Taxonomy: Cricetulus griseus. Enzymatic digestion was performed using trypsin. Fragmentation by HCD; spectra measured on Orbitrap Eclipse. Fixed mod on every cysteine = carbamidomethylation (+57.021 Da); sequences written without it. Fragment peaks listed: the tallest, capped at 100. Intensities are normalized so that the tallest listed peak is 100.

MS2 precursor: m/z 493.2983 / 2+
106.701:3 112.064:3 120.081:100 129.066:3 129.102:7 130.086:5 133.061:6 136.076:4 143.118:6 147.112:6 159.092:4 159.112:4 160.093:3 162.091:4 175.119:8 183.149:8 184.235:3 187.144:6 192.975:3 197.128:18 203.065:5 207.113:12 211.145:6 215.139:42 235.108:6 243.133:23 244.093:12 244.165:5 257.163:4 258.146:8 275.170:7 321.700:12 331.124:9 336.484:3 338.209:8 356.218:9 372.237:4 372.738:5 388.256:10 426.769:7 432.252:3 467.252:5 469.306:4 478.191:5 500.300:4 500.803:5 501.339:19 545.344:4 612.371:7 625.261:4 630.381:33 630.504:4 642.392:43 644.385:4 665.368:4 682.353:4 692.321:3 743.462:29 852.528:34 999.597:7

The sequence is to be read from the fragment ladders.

The precursor appears at m/z 493.2983 with charge 2+; its neutral mass is 984.582 Da.

Reading the y ions from the C-terminus, with water plus a proton (19.018) as the start:
y1 147.112: +128.094 = K
y2 275.170: +128.058 = Q
y3 388.256: +113.086 = L/I
y4 501.339: +113.083 = L/I
y5 630.381: +129.042 = E
y6 743.462: +113.081 = L/I
What remains between the final y ion and the whole peptide (MH+)? 242.13 = maybe E + L/I, or K + N; order not shown

b series from the N-terminal end, starting value H+ (1.007):
b2 243.133: +242.126 = maybe E + L/I, or K + N; order not shown
b3 356.218: +113.085 = L/I

What the steps support is [242.126 Da]LELLQK; they leave the rest open. Each L may be isoleucine.

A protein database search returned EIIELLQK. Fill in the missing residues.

242.126 = EI (calculated 242.127)
Its calculated mass is 984.586 Da, and the precursor gives 984.582.

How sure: 0.99
Identified fragments: 129.102 -> y(1)-H2O+ | 130.086 -> y(1)-NH3+ | 147.112 -> y(1)+ | 215.139 -> a(2)+ | 243.133 -> b(2)+ | 257.163 -> y(2)-H2O+ | 258.146 -> y(2)-NH3+ | 275.170 -> y(2)+ | 338.209 -> b(3)-H2O+ | 356.218 -> b(3)+ | 372.237 -> y(6)++ | 388.256 -> y(3)+ | 467.252 -> b(4)-H2O+ | 501.339 -> y(4)+ | 612.371 -> y(5)-H2O+ | 630.381 -> y(5)+ | 743.462 -> y(6)+
Likely interfering peptide: FSDQFPLPLKER (3+), giving 175.119 -> y(1)+ | 235.108 -> b(2)+ | 432.252 -> y(3)+ | 478.191 -> b(4)+ | 625.261 -> b(5)+ | 642.392 -> y(5)+ | 852.528 -> y(7)+ | 999.597 -> y(8)+